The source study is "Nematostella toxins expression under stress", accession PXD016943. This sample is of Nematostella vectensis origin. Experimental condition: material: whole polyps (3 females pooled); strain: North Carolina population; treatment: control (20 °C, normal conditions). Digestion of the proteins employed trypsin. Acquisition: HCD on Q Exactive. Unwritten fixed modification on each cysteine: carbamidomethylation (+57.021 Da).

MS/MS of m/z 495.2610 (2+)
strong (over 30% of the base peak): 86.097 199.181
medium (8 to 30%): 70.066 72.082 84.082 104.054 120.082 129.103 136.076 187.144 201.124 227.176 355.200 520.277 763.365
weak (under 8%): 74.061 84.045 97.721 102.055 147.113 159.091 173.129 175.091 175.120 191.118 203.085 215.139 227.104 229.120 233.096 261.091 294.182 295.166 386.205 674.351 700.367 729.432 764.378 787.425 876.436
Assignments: y1 (175.120); y5 (674.351); y6 (787.425); b2 (203.085); a2 (175.091); imm E-18 (84.045); imm L/I (86.097); imm E (102.055); imm M (104.054)
Top hit: MALEQELR
Conf.: highly likely
Elemental formula: C41H72N12O14S; Monoisotopic mass: 988.5012 Da; Error: +6.3 ppm; Explained intensity: 34%; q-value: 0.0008; Source protein: cGMP-dependent protein kinase (NEMVEDRAFT_v1g244400, A7SCZ7); Protein's organism: Nematostella vectensis; Measured neutral mass: 988.507 Da